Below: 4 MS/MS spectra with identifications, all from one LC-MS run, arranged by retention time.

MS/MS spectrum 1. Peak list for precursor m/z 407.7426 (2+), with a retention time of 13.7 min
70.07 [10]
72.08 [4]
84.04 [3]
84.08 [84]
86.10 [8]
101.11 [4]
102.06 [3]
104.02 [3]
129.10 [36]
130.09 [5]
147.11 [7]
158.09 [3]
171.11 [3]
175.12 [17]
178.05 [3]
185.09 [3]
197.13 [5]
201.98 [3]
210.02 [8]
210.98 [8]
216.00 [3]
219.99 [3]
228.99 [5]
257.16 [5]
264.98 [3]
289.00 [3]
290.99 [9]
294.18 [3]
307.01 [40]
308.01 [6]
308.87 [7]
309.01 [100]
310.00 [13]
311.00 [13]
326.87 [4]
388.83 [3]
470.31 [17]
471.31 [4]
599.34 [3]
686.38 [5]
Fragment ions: 70.07 [immonium P], 72.08 [immonium V], 84.04 [immonium E-H2O], 84.08 [immonium K-NH3], 101.11 [a1], 102.06 [immonium E], 158.09 [y1-NH3], 175.12 [y1], 257.16 [y2-NH3], 470.31 [y4], 686.38 [y6]
Top hit: KSEPVVR (confidence 90%)

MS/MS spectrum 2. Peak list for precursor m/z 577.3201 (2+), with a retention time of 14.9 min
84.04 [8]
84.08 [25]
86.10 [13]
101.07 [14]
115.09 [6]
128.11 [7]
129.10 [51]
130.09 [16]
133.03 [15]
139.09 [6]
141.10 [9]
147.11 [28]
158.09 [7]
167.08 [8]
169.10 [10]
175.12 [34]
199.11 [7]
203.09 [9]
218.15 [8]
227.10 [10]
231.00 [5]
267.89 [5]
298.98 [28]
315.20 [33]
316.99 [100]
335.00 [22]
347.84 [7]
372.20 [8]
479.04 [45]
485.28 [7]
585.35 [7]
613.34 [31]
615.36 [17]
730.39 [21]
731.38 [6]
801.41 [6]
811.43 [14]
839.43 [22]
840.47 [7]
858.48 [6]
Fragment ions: 84.04 [immonium E-H2O], 84.08 [immonium K-NH3], 86.10 [immonium L/I], 101.07 [immonium Q], 129.10 [y1-H2O], 130.09 [y1-NH3], 147.11 [y1], 218.15 [y2], 315.20 [y3], 372.20 [b3], 485.28 [b4], 585.35 [a5], 613.34 [b5], 839.43 [b7]
Top hit: RSQLQPEPAK (confidence 99%)

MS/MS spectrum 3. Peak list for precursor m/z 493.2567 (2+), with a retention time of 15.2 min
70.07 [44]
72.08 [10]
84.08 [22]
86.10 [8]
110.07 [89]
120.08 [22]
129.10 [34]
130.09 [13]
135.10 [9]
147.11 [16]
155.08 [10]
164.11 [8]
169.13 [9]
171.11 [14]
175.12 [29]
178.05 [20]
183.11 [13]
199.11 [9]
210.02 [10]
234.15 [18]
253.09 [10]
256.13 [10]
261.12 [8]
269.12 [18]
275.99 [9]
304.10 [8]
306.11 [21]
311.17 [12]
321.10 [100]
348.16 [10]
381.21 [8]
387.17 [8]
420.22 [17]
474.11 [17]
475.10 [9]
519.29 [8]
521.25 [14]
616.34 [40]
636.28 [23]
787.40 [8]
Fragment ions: 70.07 [immonium P], 72.08 [immonium V], 171.11 [a2], 175.12 [y1], 199.11 [b2], 256.13 [b3], 269.12 [PGN internal], 311.17 [NPV internal], 420.22 [y4], 519.29 [y5], 616.34 [y6], 787.40 [y8]
Top hit: TPGNPVSSAR (confidence 99%)

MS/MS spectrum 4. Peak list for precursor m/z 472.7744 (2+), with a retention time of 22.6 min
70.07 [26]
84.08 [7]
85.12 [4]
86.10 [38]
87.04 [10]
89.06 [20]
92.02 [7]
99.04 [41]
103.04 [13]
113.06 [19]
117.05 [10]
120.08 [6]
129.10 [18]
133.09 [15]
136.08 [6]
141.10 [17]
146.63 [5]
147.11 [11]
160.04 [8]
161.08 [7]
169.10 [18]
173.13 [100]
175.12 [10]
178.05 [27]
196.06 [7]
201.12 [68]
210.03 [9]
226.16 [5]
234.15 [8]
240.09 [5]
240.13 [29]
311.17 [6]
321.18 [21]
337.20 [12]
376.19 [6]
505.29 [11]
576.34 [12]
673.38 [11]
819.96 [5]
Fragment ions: 70.07 [immonium P], 84.08 [immonium K-NH3], 86.10 [immonium L/I], 129.10 [y1-H2O], 141.10 [AP-CO internal], 147.11 [y1], 169.10 [AP internal], 173.13 [a2], 201.12 [b2], 234.15 [y2], 240.13 [APA internal], 321.18 [y3], 337.20 [y7++], 505.29 [y5], 576.34 [y6], 673.38 [y7]
Top hit: SLAPAAISSK (confidence 99%)

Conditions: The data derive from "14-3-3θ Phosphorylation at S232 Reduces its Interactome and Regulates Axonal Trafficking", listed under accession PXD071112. The specimen is from Mus musculus. Experimental condition: material: cerebral cortex; genotype: 14-3-3θ S232A knock-in; sex: female; time: 3 months of age; extract: anti-14-3-3θ immunoprecipitation. Enzyme used for proteolysis: trypsin. Recorded with HCD fragmentation (instrument: LTQ Orbitrap Velos).